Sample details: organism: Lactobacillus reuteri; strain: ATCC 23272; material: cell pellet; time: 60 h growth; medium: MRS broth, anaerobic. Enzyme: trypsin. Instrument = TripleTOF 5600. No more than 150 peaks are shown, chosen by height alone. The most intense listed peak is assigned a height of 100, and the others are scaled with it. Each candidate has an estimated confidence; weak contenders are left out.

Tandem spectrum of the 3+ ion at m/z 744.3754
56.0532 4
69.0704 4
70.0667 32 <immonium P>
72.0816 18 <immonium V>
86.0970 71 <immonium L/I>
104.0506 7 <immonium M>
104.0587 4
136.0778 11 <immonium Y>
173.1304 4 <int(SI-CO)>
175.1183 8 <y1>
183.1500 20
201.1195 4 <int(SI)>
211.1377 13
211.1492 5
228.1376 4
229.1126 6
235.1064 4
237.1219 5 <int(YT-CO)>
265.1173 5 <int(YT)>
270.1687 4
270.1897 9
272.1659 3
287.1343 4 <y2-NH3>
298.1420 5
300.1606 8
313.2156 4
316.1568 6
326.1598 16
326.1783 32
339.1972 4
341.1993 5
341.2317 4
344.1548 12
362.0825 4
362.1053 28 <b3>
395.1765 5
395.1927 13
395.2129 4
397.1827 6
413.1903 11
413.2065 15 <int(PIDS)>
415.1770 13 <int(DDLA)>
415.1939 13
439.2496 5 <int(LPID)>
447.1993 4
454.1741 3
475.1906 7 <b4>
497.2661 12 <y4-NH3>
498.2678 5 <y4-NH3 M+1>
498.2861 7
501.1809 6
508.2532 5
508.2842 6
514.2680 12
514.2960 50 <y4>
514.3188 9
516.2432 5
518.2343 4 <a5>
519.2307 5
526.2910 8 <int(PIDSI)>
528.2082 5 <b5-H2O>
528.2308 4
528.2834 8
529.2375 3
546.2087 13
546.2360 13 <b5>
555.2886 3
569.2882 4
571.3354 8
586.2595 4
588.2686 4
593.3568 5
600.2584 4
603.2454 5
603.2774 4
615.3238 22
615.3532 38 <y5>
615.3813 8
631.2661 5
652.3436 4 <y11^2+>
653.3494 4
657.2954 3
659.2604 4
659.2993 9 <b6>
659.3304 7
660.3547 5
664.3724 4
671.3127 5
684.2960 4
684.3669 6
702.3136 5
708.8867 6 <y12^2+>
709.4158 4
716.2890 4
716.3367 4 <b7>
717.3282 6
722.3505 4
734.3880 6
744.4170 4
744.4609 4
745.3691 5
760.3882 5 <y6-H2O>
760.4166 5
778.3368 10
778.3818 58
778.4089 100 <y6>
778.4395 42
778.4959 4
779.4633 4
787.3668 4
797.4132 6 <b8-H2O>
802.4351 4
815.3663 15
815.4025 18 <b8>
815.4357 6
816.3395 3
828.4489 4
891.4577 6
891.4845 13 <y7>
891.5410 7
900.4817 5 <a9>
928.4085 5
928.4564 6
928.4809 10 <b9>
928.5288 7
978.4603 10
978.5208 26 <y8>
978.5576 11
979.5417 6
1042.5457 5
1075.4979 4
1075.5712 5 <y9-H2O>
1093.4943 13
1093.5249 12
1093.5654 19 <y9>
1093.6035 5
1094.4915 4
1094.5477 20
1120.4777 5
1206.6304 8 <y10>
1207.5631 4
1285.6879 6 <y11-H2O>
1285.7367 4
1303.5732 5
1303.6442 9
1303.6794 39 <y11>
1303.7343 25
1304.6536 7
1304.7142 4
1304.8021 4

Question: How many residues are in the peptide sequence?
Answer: 20 residues in total.

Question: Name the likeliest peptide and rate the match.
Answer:
* MDDLAIGVLPIDSIYTPIER (firm, 99%)

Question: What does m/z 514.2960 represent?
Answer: Ion y4 is the peak at m/z 514.2960: the last 4 residues (PIER), charge 1+.

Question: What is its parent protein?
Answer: DNA-directed RNA polymerase subunit alpha (rpoA, A5VLH9, Limosilactobacillus reuteri), residues 156 to 175.

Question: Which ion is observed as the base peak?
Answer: m/z 778.4089 is labelled y6, which refers to the last 6 residues (YTPIER), charge 1+.

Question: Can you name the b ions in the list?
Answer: b3, b4, b5, b6, b7, b8 and b9.